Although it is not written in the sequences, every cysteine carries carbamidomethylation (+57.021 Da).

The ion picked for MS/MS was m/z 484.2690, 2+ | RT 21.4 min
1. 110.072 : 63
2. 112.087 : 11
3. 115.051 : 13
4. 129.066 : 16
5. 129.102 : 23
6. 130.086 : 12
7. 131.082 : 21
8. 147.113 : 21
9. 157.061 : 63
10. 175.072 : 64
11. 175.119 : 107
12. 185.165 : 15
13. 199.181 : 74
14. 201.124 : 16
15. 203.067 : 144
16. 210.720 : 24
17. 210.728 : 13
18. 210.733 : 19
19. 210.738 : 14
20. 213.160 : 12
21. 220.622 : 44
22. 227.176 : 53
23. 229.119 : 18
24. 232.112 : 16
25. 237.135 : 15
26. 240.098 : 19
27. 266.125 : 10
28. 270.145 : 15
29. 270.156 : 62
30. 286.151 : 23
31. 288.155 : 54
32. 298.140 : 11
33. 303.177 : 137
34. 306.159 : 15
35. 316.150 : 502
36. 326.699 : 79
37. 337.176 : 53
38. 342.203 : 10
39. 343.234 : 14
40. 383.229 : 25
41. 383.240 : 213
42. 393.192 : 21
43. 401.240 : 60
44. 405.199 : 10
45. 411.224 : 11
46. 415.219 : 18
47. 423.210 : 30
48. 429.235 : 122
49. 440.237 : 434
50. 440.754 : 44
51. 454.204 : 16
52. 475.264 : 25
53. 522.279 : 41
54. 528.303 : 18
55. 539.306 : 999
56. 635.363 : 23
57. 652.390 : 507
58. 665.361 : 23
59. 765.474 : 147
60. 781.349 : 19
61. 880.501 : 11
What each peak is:
110.072	H immonium
112.087	R-NH3 immonium
175.072	a2
175.119	y1
185.165	int(IV-CO)
199.181	int(LI-CO)
201.124	int(DL-CO)
203.067	b2
213.160	int(IV)
227.176	int(LI)
229.119	int(DL)
237.135	int(VH)
266.125	int(HQ)
270.156	y4++
286.151	y2-NH3
288.155	a3
298.140	b3-H2O
303.177	y2
316.150	b3
326.699	y5++
342.203	int(DLI)
383.240	y6++
401.240	a4
411.224	b4-H2O
423.210	y3-NH3
429.235	b4
440.237	y3
440.754	y7++
475.264	prec-H2O++
522.279	y4-NH3
528.303	b5
539.306	y4
635.363	y5-NH3
652.390	y5
665.361	b6
765.474	y6
880.501	y7
Proposed sequence: SDLIVHQR
Est. probability: 50%
Other contenders: SN[+0.9840]LIVHQR, 35%
More than one peptide fits the precursor and some of the fragments.

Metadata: Biological source: Homo sapiens. U2OS cells expressing lysine-deficient tagged SUMO; SUMO conjugates purified, digested, SUMO-modified peptides enriched and analysed unfractionated and in fractions by nanoLC-MS/MS on a Q Exactive HF. Sample conditions: strain: U2OS; material: cells; method: Q Exactive HF; fraction: F1. How were the ions fragmented? By HCD.